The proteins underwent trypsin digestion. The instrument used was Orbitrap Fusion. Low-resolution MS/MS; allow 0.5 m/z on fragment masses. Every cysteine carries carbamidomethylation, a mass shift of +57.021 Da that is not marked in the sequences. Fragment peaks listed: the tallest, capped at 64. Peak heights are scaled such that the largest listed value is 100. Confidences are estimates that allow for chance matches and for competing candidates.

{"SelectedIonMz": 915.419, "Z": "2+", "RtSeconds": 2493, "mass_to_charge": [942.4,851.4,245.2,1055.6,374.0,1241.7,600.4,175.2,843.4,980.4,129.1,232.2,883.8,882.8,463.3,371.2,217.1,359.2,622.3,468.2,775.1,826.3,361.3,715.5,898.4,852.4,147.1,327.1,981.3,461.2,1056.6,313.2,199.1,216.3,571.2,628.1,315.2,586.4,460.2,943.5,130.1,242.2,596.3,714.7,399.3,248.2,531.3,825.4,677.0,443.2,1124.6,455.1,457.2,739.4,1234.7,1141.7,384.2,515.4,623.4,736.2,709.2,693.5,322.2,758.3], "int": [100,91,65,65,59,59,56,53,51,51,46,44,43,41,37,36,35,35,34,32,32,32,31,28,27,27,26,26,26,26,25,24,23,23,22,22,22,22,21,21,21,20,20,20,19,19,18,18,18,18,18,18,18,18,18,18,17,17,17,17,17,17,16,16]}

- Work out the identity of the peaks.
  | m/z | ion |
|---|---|
| 147.1 | y1 +K |
| 248.2 | y2 +T |
| 463.3 | y4 +SQ |
| 600.4 | y5 +H |
| 715.5 | y6 +D |
| 843.4 | y7 +Q |
| 942.4 | y8 +V |
| 1055.6 | y9 +L |
| 1241.7 | y10 +W |
| 245.2 | b2 +DE |
| 374.0 | b3 +E |
| 461.2 | b4 +S |
| 129.1 | y1-H2O |
| 359.2 | y3-NH3 |
| 825.4 | y7-H2O |
| 443.2 | b4-H2O |
| 571.2 | b5-H2O |
| 758.3 | b6-NH3 |
| 217.1 | a2 |
| 943.5 | y8 iso1 |
| 1056.6 | y9 iso1 |

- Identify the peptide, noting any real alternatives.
  DEESQWLVQDHSQTK
Assignment confidence: 99%

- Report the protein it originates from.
  Glycolipid-binding domain-containing protein (MSMEI_6164, I7FUL5), residues 94 to 108; number of other genes with the same peptide: 1.

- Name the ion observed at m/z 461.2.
  Peak m/z 461.2 -> b4: the first 4 residues (DEES), charge 1+.

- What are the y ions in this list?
  y1, y2, y4, y5, y6, y7, y8, y9 and y10.

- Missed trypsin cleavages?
  There are none.